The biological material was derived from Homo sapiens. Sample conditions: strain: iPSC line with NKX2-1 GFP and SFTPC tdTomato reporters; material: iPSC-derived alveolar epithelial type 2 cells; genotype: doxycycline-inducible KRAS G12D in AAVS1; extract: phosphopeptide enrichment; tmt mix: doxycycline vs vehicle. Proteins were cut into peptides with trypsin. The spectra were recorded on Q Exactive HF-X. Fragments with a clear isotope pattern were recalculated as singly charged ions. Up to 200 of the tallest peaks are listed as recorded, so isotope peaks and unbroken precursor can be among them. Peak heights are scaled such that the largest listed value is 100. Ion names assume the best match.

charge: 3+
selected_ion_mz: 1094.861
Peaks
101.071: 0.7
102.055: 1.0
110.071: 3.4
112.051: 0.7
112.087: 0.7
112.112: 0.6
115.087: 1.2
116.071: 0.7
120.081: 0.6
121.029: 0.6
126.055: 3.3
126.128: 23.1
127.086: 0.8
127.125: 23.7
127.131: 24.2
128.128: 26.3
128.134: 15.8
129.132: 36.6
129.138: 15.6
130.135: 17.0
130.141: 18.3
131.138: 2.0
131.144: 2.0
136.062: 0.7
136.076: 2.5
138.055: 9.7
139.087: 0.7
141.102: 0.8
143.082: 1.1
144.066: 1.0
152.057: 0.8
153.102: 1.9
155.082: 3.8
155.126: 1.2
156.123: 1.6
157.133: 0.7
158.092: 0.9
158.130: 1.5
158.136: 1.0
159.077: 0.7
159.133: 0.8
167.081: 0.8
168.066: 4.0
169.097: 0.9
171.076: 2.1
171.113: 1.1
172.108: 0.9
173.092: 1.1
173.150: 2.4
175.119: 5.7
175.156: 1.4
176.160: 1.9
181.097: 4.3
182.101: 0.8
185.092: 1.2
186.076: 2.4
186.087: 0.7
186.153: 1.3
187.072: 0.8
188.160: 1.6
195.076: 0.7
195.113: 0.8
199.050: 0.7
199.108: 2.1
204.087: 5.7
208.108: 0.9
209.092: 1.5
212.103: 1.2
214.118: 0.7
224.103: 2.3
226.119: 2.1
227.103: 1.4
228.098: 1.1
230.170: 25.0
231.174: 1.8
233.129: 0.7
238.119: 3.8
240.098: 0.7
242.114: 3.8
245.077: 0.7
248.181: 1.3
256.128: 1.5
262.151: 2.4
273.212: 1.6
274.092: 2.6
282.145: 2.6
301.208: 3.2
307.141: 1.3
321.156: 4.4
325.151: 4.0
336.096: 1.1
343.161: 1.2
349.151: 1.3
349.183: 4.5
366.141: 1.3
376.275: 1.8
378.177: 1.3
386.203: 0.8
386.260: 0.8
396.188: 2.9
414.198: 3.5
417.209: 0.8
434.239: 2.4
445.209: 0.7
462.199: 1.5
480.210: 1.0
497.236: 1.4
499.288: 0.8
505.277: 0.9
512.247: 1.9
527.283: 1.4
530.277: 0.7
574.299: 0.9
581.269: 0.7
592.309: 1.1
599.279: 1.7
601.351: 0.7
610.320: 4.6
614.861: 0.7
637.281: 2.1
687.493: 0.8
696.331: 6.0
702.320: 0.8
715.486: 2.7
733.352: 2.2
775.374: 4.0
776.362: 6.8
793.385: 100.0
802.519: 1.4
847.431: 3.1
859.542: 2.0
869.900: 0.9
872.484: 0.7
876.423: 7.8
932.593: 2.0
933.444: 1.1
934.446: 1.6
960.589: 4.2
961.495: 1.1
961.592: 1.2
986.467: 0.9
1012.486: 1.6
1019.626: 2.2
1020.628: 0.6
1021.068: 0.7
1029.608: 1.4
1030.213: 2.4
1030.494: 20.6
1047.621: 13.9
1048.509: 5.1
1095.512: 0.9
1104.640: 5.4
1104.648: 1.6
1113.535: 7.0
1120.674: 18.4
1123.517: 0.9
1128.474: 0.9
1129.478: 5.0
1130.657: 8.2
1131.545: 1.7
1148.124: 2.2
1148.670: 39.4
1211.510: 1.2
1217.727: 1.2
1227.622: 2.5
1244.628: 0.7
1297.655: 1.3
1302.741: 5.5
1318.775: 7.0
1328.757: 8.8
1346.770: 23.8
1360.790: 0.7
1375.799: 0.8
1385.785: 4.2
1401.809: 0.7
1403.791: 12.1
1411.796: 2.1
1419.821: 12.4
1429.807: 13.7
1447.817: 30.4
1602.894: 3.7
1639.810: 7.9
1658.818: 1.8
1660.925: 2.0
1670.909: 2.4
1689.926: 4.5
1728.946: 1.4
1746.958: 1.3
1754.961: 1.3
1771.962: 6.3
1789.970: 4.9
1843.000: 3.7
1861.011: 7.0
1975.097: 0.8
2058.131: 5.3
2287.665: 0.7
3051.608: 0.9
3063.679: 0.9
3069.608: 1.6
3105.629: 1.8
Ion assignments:
175.119 → y1 +R
262.151 → y2 +S
349.183 → y3 +S
512.247 → y4 +Y
599.279 → y5 +S
696.331 → y6 +P
793.385 → y7 +P
1128.474 → y10 +PGT[+79.9663]
301.208 → b1 +[+229.1629]-A
715.486 → b3 +GK[+229.1629]
802.519 → b4 +S
859.542 → b5 +G
960.589 → b6 +T
1047.621 → b7 +S
1148.670 → b8 +T
1346.770 → b10 +PT
1447.817 → b11 +T
1789.970 → b15
1861.011 → b16 +A
158.092 → y1-NH3
581.269 → y5-H2O
775.374 → y7-H2O
776.362 → y7-NH3
876.423 → y8-H3PO4
933.444 → y9-H3PO4
1030.494 → y10-H3PO4
1211.510 → y11-H3PO4
1029.608 → b7-H2O
1130.657 → b8-H2O
1328.757 → b10-H2O
1429.807 → b11-H2O
1670.909 → b14-H2O
1771.962 → b15-H2O
1843.000 → b16-H2O
273.212 → a1
687.493 → a3
932.593 → a6
1019.626 → a7
1120.674 → a8
1318.775 → a10
1419.821 → a11
127.086 → internal-PG-CO
155.082 → internal-PG
159.077 → internal-GT
167.081 → internal-PS-H2O
171.113 → internal-TP-CO
173.092 → internal-TA
181.097 → internal-TP-H2O
185.092 → internal-PS
195.113 → internal-PP
199.108 → internal-TP
224.103 → internal-PGS-H2O
238.119 → internal-TPG-H2O
242.114 → internal-PGS
256.128 → internal-TPG
282.145 → internal-PPS
336.096 → internal-T[+79.9663]PG
343.161 → internal-TPGS
366.141 → internal-AIT[+79.9663]
414.198 → internal-PGSTA
445.209 → internal-PPSY
527.283 → internal-PGSTAI
112.087 → imm. R-NH3
136.076 → imm. Y
230.170 → intact tag
126.128 → tag reporter
127.125 → tag reporter
127.131 → tag reporter
128.128 → tag reporter
128.134 → tag reporter
129.132 → tag reporter
129.138 → tag reporter
130.135 → tag reporter
130.141 → tag reporter
131.138 → tag reporter
131.144 → tag reporter
182.101 → internal-TP-H2O M+1
231.174 → intact tag M+1
961.592 → b6 M+1
1020.628 → a7 M+1
Proposed peptide: [+229.1629]-AGK[+229.1629]SGTSTPTTPGSTAIT[+79.9663]PGT[+79.9663]PPSYSSR
Estimated confidence: 0.50
Not ruled out: [+229.1629]-AGK[+229.1629]SGTSTPTTPGS[+79.9663]TAIT[+79.9663]PGTPPSYSSR - 0.15; [+229.1629]-AGK[+229.1629]SGTSTPTTPGS[+79.9663]TAITPGT[+79.9663]PPSYSSR - 0.10; [+229.1629]-AGK[+229.1629]SGTSTPTTPGST[+79.9663]AIT[+79.9663]PGTPPSYSSR - 0.10
Protein match: Microtubule-associated protein 2 (MAP2, P11137) | Residues: 1585-1612 | Protein's organism: Homo sapiens | Precursor neutral mass: 3281.561 Da